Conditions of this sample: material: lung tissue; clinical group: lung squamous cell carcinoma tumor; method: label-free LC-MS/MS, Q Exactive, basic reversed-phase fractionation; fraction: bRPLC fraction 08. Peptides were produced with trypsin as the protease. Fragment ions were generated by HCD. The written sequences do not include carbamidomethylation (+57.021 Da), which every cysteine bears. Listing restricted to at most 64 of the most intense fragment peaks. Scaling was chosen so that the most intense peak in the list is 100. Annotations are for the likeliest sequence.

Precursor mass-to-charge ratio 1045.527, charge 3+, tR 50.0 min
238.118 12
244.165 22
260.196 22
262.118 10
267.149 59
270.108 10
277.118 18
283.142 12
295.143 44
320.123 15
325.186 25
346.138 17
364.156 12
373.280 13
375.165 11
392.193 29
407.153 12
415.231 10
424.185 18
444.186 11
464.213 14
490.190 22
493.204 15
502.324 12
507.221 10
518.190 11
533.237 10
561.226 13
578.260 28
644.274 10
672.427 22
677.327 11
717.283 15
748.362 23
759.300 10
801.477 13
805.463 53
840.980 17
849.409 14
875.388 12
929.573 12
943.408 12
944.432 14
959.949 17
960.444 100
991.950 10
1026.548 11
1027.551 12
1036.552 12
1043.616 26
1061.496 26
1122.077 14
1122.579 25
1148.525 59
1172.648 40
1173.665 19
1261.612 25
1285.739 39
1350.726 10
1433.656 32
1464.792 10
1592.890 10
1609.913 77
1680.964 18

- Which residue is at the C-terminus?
  K (lysine).

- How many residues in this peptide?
  It has 29 residues.

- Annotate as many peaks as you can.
  260.20 is y2, 373.28 is y3, 502.32 is y4, 672.43 is y6, 801.48 is y7, 929.57 is y8, 1043.62 is y9, 1172.65 is y10, 1285.74 is y11, 1609.91 is y14, 805.46 is y14++, 1680.96 is y15, 840.98 is y15++, 1122.08 is y21++, 392.19 is b3, 507.22 is b4, 578.26 is b5, 1592.89 is y14-NH3, 1027.55 is y19-NH3++, 375.17 is b3-NH3, 490.19 is b4-NH3, 561.23 is b5-NH3, 875.39 is b8-NH3, 262.12 is int(GGF), 283.14 is int(APN), 325.19 is int(PNI), 1122.58 is y21++ iso1

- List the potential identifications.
  #1 [Carbamyl]-YGKDATNVGDEGGFAPNILENKEGLELLK, 99%

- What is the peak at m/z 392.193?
  The ion at m/z 392.193 is b3, corresponding to the first 3 residues (YGK), charge 1+.

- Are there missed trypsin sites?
  2 (after K3 and K22).

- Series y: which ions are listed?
  y2, y3, y4, y6, y7, y8, y9, y10, y11, y14, y15 and y21.